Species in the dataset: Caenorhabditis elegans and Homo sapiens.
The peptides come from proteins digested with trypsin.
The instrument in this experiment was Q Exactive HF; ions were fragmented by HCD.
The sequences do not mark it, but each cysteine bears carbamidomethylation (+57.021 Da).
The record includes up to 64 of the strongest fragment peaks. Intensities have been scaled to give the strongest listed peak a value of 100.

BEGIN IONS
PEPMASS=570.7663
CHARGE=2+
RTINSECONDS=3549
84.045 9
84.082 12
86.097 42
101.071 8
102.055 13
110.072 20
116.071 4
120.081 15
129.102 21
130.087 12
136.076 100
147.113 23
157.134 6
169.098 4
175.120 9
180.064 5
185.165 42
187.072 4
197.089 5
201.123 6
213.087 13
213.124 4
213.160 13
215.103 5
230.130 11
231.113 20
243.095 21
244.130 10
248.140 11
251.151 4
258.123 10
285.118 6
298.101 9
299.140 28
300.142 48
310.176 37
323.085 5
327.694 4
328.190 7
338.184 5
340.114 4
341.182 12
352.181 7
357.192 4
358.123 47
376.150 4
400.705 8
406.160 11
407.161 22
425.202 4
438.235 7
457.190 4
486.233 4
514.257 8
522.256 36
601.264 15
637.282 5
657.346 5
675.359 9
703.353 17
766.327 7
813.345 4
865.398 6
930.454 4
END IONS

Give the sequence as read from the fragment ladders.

The precursor appears at m/z 570.7663 with charge 2+; its neutral mass is 1139.518 Da.

y ladder, read from the C-terminal end, beginning with water plus a proton (19.018):
y1 147.113: +128.095 = K
y2 310.176: +163.063 = Y
y3 425.202: +115.026 = D
y4 522.256: +97.054 = P
y5 637.282: +115.026 = D
y6 766.327: +129.045 = E
y7 865.398: +99.071 = V
End of the y ladder to MH+: 275.13 = a gap that fits F + Q, or K + M(+15.99) (order open)

Partial sequence: [275.13]VEDPDYK.

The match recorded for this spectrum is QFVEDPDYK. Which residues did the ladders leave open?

- QF: calculated 275.127, observed 275.13
Whole peptide: calculated 1139.514 Da, measured 1139.518.

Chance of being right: 0.99
Fragment annotation:
84.045  imm E-H2O
84.082  imm K-NH3
101.071  a1
102.055  imm E
120.081  imm F
129.102  y1-H2O
130.087  y1-NH3
136.076  imm Y
147.113  y1
248.140  a2
258.123  b2-H2O
310.176  y2
357.192  b3-H2O
376.150  int PDY
425.202  y3
486.233  b4-H2O
522.256  y4
601.264  b5-H2O
637.282  y5
766.327  y6
813.345  b7-H2O
865.398  y7